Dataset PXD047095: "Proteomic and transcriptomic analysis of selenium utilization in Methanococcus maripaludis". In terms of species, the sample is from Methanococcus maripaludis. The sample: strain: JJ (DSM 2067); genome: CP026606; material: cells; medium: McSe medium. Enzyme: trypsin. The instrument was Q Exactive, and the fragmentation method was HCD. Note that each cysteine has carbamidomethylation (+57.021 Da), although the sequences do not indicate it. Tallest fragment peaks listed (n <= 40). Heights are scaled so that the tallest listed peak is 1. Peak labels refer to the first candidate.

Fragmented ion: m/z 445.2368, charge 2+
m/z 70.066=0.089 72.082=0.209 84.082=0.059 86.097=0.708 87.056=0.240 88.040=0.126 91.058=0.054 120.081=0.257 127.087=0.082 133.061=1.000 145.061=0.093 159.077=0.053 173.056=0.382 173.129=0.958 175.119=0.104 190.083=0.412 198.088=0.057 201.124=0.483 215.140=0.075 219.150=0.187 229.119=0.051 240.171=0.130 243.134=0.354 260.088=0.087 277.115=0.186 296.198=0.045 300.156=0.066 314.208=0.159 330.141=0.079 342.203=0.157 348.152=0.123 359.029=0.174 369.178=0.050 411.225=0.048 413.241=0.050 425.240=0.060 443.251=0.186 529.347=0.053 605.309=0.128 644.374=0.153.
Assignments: [(72.082, "immonium V"), (86.097, "immonium L/I"), (87.056, "immonium N"), (133.061, "y1"), (145.061, "int SG"), (159.077, "int AS"), (173.056, "y2-NH3"), (173.129, "a2"), (190.083, "y2"), (201.124, "b2"), (215.140, "int IE-CO"), (229.119, "int EV"), (243.134, "int IE"), (260.088, "y3-NH3"), (277.115, "y3"), (296.198, "b3-H2O"), (300.156, "int EVA"), (314.208, "b3"), (330.141, "y4-H2O"), (342.203, "int IEV"), (348.152, "y4"), (413.241, "int IEVA"), (425.240, "b4-H2O"), (443.251, "b4")]
Peptide matches:
#1 SIIEVASGN	99%
Theoretical neutral mass: 888.4553 Da | Mass error: +4.3 ppm | Backbone bonds with an ion: 7 of 8 | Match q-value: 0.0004 | Measured neutral mass: 888.459 Da | Residues whose order the peaks leave open: S1-I2